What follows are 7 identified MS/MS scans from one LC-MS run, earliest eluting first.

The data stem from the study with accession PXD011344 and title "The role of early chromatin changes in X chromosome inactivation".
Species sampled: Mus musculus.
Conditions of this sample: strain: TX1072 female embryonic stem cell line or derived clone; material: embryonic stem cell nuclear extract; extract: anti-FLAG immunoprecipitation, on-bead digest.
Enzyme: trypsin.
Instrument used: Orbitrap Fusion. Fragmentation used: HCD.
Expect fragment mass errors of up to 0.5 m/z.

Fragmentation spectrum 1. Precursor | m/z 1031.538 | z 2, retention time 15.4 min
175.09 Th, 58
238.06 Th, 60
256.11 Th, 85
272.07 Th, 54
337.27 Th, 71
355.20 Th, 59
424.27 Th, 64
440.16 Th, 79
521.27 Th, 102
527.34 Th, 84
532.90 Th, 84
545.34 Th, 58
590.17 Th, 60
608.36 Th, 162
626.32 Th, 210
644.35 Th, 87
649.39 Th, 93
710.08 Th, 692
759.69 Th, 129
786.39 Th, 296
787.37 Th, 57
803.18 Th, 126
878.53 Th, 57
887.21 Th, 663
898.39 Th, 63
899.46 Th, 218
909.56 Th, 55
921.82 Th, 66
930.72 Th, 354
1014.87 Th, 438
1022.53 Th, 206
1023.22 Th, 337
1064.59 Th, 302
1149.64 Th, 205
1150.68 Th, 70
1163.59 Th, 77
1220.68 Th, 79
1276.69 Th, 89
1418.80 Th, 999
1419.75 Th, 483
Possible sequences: {"TTSPASVPTAHLIHQTTGSR": 0.99}
Chemical formula: C87H144N28O30 | Intensity explained: 70% | Source protein: Rho GTPase-activating protein 21 (Arhgap21, Q6DFV3) | Location: 313-332 | Taxon: Mus musculus | Stretches of unproven order: P4-A5, P8-T9, H11-L12, T16-R20
Interpreted peaks:
y5 521.27
y6 649.39
y7 786.39
y8 899.46
y10 1149.64
y11 1220.68
y13 1418.80
y13++ 710.08
y14++ 759.69
y15++ 803.18
y17++ 887.21
y18++ 930.72
b6 545.34
b7 644.35
b12 1163.59
b13 1276.69
b3-H2O 272.07
b5-H2O 440.16
b6-H2O 527.34
b7-H2O 626.32
y7 13C 787.37
y10 13C 1150.68
y13 13C 1419.75

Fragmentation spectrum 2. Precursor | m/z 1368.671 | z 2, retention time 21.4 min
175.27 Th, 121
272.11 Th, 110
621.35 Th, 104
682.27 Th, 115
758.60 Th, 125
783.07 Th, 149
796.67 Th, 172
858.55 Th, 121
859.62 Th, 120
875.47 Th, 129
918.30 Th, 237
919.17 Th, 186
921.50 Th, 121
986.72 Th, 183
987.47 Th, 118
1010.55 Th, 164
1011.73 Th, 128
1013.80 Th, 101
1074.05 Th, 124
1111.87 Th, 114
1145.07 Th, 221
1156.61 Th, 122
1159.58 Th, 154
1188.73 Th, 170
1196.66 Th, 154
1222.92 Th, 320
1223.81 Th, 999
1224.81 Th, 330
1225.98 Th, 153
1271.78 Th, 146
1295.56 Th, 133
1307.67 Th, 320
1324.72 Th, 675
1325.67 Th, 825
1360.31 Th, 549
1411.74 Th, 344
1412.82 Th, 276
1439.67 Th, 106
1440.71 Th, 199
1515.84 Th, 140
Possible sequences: {"VTSHQEKEAWEPSHKEATMELLR": 0.90}
Chemical formula: C118H186N34O39S | Intensity explained: 30% | Stretches of unproven order: V1-H4, Q5-E6, K7-A9, P12-L22
Interpreted peaks:
y1 175.27
y12 1411.74
y19++ 1156.61
b6 682.27
b9 1010.55
b10 1196.66
b11 1325.67
b8-H2O 921.50
b11-H2O 1307.67
b9 13C 1011.73
y12 13C 1412.82

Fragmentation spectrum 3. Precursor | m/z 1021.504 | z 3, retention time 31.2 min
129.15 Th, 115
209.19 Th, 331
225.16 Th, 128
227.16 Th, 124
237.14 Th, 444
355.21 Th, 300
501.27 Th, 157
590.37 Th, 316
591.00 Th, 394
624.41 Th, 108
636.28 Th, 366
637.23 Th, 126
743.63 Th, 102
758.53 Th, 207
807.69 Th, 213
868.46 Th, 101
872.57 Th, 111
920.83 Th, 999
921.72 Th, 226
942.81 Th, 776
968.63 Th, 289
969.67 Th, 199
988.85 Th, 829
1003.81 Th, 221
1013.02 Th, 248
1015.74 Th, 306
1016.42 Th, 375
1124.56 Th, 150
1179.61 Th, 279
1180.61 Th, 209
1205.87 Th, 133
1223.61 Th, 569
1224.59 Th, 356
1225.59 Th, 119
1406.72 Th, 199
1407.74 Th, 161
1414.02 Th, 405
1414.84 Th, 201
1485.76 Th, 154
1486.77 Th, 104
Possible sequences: {"HVSSNQSQQQVPEKPETSCPLPSGSLAAR": 0.90}
Chemical formula: C127H208N40O46S | Intensity explained: 52% | Source protein: Junctional cadherin 5-associated protein (Jcad, Q5DTX6) | Location: 368-396 | Taxon: Mus musculus | Stretches of unproven order: H1-V2, S3-Q6, S7-Q8, P12-E13, P15-C19, P20-L21, P22-R29
Interpreted peaks:
y8 758.53
y10 968.63
y15 1485.76
y15++ 743.63
y16++ 807.69
y18++ 920.83
y23++ 1205.87
y27++ 1414.02
y27+++ 942.81
b2 237.14
b8 868.46
b10 1124.56
b11 1223.61
a2 209.19
precursor-H2O+++ 1015.74
y10 13C 969.67
b11 13C 1224.59
y15 13C 1486.77

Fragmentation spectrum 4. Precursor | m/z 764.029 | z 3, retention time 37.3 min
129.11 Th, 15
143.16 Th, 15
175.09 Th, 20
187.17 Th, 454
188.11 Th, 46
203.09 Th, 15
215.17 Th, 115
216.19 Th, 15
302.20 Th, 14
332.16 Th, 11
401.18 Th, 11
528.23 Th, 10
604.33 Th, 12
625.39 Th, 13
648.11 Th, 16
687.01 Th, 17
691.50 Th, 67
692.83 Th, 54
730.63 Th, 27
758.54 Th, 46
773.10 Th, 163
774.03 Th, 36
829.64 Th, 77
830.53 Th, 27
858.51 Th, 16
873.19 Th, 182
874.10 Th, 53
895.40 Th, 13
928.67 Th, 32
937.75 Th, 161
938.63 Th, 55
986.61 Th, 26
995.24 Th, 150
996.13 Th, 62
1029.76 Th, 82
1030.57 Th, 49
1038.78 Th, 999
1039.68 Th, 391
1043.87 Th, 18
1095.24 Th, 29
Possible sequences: {"TLSDESIYSSQREHFFTSR": 0.99}
Chemical formula: C99H148N28O35 | Intensity explained: 72% | Source protein: Signal-induced proliferation-associated 1-like protein 1 (Sipa1l1, Q8C0T5) | Location: 1562-1580 | Taxon: Mus musculus | Stretches of unproven order: S9-R19
Interpreted peaks:
y11++ 691.50
y12++ 773.10
y13++ 829.64
y14++ 873.19
y15++ 937.75
y16++ 995.24
y17++ 1038.78
y17+++ 692.83
y18++ 1095.24
y18+++ 730.63
b2 215.17
y15-H2O++ 928.67
a2 187.17
y17-H2O++ or y17-NH3++ 1029.76

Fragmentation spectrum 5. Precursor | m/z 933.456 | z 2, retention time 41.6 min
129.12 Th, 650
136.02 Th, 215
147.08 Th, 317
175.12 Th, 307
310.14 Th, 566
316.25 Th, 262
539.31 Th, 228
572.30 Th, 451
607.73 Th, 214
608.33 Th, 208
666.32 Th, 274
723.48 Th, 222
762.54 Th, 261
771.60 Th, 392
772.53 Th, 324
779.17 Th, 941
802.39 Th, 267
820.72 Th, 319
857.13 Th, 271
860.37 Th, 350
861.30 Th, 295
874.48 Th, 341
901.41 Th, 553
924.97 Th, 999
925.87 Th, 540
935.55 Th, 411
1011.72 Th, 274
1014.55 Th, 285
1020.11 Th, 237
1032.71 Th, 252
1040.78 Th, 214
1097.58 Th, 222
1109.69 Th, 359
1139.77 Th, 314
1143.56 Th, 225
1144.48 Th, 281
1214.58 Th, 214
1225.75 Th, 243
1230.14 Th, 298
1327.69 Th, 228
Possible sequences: {"SERYEHVLEALNDYK": 0.99}
Chemical formula: C82H124N22O28 | Intensity explained: 45% | Source protein: Metal-response element-binding transcription factor 2 (Mtf2, Q02395) | Location: 314-328 | Taxon: Mus musculus | Stretches of unproven order: S1-Y4, E5-H6, N12-D13
Interpreted peaks:
y1 147.08
y2 310.14
y4 539.31
y6 723.48
y11++ 666.32
b6 802.39
b7 901.41
b8 1014.55
b9 1143.56
b9++ 572.30
b10 1214.58
b10++ 607.73
b11 1327.69
b13++ 779.17
b14++ 860.37
y1-H2O 129.12
imm(Y) 136.02

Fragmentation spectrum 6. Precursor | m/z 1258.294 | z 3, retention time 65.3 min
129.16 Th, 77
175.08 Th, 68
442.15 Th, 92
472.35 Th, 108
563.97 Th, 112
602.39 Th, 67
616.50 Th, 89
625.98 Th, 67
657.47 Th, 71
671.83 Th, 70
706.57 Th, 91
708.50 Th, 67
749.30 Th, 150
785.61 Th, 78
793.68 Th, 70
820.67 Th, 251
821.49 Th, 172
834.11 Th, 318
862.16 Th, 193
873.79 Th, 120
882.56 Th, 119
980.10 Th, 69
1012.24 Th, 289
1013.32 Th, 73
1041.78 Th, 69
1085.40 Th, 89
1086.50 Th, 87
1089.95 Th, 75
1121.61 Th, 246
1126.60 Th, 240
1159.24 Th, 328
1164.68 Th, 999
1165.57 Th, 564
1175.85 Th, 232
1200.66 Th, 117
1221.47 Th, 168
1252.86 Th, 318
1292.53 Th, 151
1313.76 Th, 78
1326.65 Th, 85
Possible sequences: {"RVSTSAFGSSNSSFSTFPTASPGSLGEPFPANKPSLR": 0.90}
Chemical formula: C166H254N46O55 | Intensity explained: 50% | Source protein: Germinal-center associated nuclear protein (Mcm3ap, Q9WUU9) | Location: 230-266 | Taxon: Mus musculus | Stretches of unproven order: R1-A6, G8-F14, S15-T16, P18-S21, P22-E27, P28-F29, P30-K33, P34-L36
Interpreted peaks:
y1 175.08
y4 472.35
y8 882.56
y8++ 442.15
y10 1126.60
y10++ 563.97
y16++ 834.11
y20++ 1012.24
y21++ 1085.40
b6 602.39
b7 749.30
b14++ 708.50
b12-NH3 1164.68
a1 129.16
b12-NH3 13C 1165.57

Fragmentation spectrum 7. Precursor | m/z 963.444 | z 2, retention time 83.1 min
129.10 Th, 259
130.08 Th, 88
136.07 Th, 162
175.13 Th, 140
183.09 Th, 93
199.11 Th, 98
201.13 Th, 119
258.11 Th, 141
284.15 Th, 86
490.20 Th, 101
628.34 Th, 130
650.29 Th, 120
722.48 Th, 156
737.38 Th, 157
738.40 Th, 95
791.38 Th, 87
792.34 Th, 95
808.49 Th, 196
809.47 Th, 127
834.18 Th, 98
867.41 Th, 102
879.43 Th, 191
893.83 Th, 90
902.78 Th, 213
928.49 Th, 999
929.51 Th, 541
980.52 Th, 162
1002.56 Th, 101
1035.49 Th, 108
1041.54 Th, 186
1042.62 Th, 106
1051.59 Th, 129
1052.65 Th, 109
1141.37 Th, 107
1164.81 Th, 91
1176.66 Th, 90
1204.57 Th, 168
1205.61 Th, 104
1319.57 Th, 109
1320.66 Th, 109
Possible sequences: {"TMCGTLDYLPPEMIEGR": 0.90}
Chemical formula: C82H132N20O27S3 | Intensity explained: 45% | Stretches of unproven order: T1-L6, P10-G16
Interpreted peaks:
y1 175.13
y8 928.49
y9 1041.54
y10 1204.57
y11 1319.57
b8-H2O 867.41
b9-H2O 980.52
imm(Y) 136.07
y8 13C 929.51
y9 13C 1042.62
y10 13C 1205.61
y11 13C 1320.66